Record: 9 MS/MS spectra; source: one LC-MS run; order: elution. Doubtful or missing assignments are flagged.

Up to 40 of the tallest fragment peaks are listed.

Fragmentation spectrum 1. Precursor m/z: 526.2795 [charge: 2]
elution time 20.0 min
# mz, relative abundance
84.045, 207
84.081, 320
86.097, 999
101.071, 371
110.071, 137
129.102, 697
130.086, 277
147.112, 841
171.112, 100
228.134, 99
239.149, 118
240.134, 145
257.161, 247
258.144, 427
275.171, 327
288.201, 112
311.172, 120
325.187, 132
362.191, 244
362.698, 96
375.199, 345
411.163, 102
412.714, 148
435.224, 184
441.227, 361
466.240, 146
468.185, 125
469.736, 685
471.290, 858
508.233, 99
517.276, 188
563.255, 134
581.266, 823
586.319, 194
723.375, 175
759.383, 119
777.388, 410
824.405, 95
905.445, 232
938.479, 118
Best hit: LGGTHDPVQK
Conf.: almost certain
Close rivals: n/a
Peak assignments:
y1 147.112
y2 275.171
y4 471.290
y5 586.319
y6 723.375
y6 2+ 362.191
y7 2+ 412.714
y8 2+ 441.227
y9 2+ 469.736
b2 171.112
b3 228.134
b5 466.240
b6 581.266
b8 777.388
b9 905.445
y1-H2O 129.102
y1-NH3 130.086
y2-H2O 257.161
y2-NH3 258.144
b4-H2O 311.172
b6-H2O 563.255
b8-H2O 759.383
parent-H2O 2+ 517.276
internal-PVQ 325.187
internal-GTHD 411.163
imm(Q-NH3) 84.045
imm(K-NH3) 84.081
imm(L/I) 86.097
imm(Q) 101.071
imm(H) 110.071

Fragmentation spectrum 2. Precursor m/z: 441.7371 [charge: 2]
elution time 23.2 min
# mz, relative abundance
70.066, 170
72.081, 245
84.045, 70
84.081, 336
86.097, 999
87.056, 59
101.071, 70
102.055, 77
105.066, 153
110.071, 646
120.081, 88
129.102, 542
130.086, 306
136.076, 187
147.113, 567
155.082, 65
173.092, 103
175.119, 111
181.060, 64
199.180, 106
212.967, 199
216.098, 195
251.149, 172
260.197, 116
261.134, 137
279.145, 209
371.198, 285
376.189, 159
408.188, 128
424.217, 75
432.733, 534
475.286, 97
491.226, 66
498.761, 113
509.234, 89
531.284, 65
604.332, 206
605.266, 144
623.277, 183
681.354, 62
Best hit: [+27.9949]-IHETNLK
Conf.: highly likely
Close rivals: n/a
Peak assignments:
y1 147.113
y2 260.197
y4 475.286
y5 604.332
y6 2+ 371.198
b2 279.145
b3 408.188
b4 509.234
b5 623.277
y1-H2O 129.102
y1-NH3 130.086
b2-H2O 261.134
b4-H2O 491.226
b5-H2O 605.266
a2 251.149
parent-H2O 2+ 432.733
internal-TN 216.098
imm(E-H2O) 84.045
imm(K-NH3) 84.081
imm(L/I) 86.097
imm(N) 87.056
imm(E) 102.055
imm(H) 110.071

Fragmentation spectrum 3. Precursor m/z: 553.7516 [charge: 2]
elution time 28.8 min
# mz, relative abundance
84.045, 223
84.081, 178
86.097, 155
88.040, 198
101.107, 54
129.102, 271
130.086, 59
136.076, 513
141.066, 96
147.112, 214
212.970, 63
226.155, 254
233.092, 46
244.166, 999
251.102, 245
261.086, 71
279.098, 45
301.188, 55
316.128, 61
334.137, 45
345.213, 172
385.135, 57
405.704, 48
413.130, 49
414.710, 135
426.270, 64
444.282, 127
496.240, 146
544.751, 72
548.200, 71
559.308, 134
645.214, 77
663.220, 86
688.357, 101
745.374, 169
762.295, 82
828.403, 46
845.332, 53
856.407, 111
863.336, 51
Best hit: DYT[-18.0106]GEDVTPK
Conf.: highly likely
Close rivals: n/a
Peak assignments:
y1 147.112
y2 244.166
y3 345.213
y4 444.282
y5 559.308
y6 688.357
y7 745.374
y8 828.403
y8 2+ 414.710
y9 2+ 496.240
b2 279.098
b5 548.200
b6 663.220
b7 762.295
b8 863.336
y1-H2O 129.102
y1-NH3 130.086
y2-H2O 226.155
y4-H2O 426.270
y8-H2O 2+ 405.704
b2-H2O 261.086
b6-H2O 645.214
b8-H2O 845.332
a1 88.040
a2 251.102
a3 334.137
parent-H2O 2+ 544.751
internal-T[-18.0106]G 141.066
internal-T[-18.0106]GED 385.135
imm(E-H2O) 84.045
imm(K-NH3) 84.081
imm(K) 101.107
imm(Y) 136.076

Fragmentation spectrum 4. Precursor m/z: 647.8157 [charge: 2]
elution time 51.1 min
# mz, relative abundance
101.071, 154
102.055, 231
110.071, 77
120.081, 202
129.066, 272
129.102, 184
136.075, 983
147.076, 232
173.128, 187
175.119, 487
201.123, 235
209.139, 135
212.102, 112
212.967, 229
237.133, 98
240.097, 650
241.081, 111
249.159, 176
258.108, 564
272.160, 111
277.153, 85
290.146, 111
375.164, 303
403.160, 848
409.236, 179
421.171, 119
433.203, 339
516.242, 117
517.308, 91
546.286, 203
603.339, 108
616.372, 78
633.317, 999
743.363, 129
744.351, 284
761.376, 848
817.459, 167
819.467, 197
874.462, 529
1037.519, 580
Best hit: EQYLQSIE[+14.0157]DR
Conf.: highly likely
Close rivals: n/a
Peak assignments:
y1 175.119
y2 290.146
y3 433.203
y4 546.286
y5 633.317
y6 761.376
y7 874.462
y8 1037.519
b2 258.108
b3 421.171
y6-H2O 743.363
y6-NH3 744.351
b2-H2O 240.097
b2-NH3 241.081
b3-H2O 403.160
b4-H2O 516.242
a1 102.055
internal-SI-CO 173.128
internal-SI 201.123
internal-YL-CO 249.159
internal-YL 277.153
imm(Q) 101.071
imm(Y) 136.075

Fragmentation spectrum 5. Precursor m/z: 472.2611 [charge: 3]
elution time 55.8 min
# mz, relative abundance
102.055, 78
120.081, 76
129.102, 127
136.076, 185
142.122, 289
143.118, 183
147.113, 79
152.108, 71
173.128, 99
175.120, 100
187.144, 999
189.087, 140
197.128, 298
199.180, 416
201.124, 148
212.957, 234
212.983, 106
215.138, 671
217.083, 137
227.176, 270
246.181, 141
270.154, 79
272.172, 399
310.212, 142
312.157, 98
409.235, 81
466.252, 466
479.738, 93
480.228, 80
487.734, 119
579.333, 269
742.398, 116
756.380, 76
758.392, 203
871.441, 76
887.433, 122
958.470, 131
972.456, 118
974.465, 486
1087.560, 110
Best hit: no reliable match

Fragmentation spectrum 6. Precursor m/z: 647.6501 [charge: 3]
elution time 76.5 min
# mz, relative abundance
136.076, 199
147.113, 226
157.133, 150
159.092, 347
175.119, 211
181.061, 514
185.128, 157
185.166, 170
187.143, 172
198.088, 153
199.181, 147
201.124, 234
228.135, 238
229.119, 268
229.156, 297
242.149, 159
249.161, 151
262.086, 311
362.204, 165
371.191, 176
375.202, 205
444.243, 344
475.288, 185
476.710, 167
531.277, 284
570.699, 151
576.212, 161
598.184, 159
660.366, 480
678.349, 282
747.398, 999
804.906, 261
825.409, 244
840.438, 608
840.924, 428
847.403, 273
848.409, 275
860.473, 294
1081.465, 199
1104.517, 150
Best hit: NM[+15.9949]ADQIIQEISGQIQSK with a sodium ion in place of a proton (+21.982 Da) (unlocalised)
Conf.: highly likely
Close rivals: n/a
Peak assignments:
y1 147.113
y3 362.204
y4 475.288
y6 660.366
y7 747.398
y8 860.473
y14 2+ 804.906
y15 2+ 840.438
b2 262.086
b5 598.184
b9 1081.465
b2-CH4SO 198.088
internal-IQE 371.191

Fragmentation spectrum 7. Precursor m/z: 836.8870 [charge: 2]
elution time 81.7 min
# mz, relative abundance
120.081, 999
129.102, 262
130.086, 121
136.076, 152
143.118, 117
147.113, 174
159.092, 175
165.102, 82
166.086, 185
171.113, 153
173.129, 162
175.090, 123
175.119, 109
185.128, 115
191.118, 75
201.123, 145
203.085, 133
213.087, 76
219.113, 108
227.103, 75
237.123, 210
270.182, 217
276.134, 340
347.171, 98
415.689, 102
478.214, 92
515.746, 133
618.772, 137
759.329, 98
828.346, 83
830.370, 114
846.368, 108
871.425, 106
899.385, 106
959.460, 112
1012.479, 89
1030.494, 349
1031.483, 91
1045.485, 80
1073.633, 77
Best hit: LSPDSM[+15.9949]AQLAFQMAF
Conf.: highly likely
Close rivals: n/a
Peak assignments:
y1 166.086
y2 237.123
b2 201.123
b8 846.368
b9 959.460
b10 1030.494
y2-H2O 219.113
y4-H2O 478.214
b8-H2O 828.346
b10-H2O 1012.479
a2 173.129
a3 270.182
internal-MA-CO 175.090
internal-LA 185.128
internal-MA 203.085
internal-PD 213.087
internal-FQ 276.134
internal-AFQ 347.171
imm(F) 120.081

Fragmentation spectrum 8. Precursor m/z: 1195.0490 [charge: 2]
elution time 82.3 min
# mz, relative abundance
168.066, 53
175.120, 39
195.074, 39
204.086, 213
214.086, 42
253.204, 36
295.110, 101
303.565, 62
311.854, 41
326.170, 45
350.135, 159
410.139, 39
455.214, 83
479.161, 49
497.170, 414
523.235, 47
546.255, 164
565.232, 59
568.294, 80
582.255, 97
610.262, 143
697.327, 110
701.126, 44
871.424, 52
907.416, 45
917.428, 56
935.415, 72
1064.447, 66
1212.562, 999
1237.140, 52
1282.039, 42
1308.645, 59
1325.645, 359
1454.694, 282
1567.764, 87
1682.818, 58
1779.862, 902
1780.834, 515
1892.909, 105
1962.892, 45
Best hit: SDFM[+15.9949]LPDLELPSW[+31.9898]LSTGNYR
Conf.: highly likely
Close rivals: n/a
Peak assignments:
y1 175.120
y6 697.327
y10 1212.562
y11 1325.645
y12 1454.694
y13 1567.764
y14 1682.818
y15 1779.862
y16 1892.909
b3 350.135
b4 497.170
b5 610.262
b8 935.415
b9 1064.447
y11-NH3 1308.645
b4-H2O 479.161
b5-CH4SO 546.255
b8-CH4SO 871.424
a5 582.255
internal-FM[+15.9949] 295.110
internal-LPD 326.170
internal-DFM[+15.9949] 410.139
internal-PDLE 455.214
internal-PDLEL 568.294

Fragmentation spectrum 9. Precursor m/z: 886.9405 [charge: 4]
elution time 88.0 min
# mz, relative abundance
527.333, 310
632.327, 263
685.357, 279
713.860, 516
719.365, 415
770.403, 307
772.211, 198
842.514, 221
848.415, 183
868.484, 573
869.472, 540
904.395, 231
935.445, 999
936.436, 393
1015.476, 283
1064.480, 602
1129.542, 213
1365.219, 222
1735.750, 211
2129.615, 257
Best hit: NDQDSLTQLLQLGLVVLGSQDNQESESQDTLR at M+1
Conf.: about even
Close rivals: NDQDSLTQLLQLGLVVLGSQDN[+0.9840]QESESQDTLR, less likely
Peak assignments (first sequence):
y5 632.327
y6 719.365
y7 848.415
y8 935.445
y9 1064.480
b9 1015.476

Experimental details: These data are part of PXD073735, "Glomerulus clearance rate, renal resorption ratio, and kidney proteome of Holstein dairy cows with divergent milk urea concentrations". Source species: Bos taurus. Sample details: strain: German Holstein; material: kidney cortex and medulla; medium: total mixed ration, 15% crude protein. The sample was digested using trypsin. The mass spectrometer was Q Exactive HF.